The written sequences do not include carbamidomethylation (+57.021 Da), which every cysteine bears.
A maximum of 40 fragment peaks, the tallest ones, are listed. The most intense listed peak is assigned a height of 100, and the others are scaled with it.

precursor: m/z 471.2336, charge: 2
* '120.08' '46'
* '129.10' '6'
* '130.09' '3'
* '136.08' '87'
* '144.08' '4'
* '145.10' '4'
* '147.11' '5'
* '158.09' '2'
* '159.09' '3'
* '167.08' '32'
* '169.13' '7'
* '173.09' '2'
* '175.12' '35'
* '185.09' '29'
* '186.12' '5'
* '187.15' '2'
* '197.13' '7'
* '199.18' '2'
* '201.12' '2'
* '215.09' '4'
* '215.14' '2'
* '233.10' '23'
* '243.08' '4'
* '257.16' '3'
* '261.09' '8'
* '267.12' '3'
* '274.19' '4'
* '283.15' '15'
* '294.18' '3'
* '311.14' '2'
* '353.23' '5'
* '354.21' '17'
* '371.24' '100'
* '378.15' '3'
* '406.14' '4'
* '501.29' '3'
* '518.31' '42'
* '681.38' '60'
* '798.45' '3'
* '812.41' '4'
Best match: EMYFPVR (prob. 99%)
Molecular formula: C44H64N10O11S; Precursor mass error: +5.3 ppm; Cleavages seen: 6 of 6; Precursor neutral mass: 940.453 Da
Peak assignments: y3 371.24, imm Y 136.08, y5 681.38, imm F 120.08, y4 518.31, y1 175.12, a2 233.10, y3-NH3 354.21, internal-YF-CO 283.15, b2 261.09, internal-PV-CO 169.13, internal-PV 197.13, y3-H2O 353.23, y2 274.19, b3-H2O 406.14, b2-H2O 243.08, y6 812.41, y4-NH3 501.29, y2-NH3 257.16, y1-NH3 158.09, internal-YF 311.14

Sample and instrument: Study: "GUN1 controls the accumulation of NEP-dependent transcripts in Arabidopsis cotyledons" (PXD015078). Source species: Arabidopsis thaliana. The sample: strain: Col-0; genotype: wild type; material: seedlings (cotyledons); treatment: lincomycin; time: 6 days after sowing; extract: soluble protein fraction. The sample was digested using trypsin. Acquisition instrument: Q Exactive.